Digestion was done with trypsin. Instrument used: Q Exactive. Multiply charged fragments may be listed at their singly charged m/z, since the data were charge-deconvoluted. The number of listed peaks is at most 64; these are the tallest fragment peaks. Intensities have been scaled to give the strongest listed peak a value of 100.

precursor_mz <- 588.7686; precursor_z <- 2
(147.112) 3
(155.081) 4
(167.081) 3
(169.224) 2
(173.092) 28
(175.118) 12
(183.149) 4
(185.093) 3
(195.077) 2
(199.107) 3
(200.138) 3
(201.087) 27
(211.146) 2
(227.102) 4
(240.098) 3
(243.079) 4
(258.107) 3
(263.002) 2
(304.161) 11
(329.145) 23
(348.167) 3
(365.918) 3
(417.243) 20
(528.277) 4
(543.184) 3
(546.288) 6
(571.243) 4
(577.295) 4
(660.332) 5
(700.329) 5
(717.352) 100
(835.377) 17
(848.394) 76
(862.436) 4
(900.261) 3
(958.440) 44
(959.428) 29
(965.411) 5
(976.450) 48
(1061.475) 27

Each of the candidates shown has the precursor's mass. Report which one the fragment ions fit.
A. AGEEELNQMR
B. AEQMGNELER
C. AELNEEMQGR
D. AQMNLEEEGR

Select B (AEQMGNELER).

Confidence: 0.99
Marked peaks: 717.352 y6, 848.394 y7, 976.450 y8, 958.440 y8-H2O, 959.428 y8-NH3, 173.092 a2, 201.087 b2, 329.145 b3, 417.243 y3, 175.118 y1, 304.161 y2, 546.288 y4, 660.332 y5, 700.329 y6-NH3, 528.277 y4-H2O, 258.107 internal EQ, 240.098 internal EQ-H2O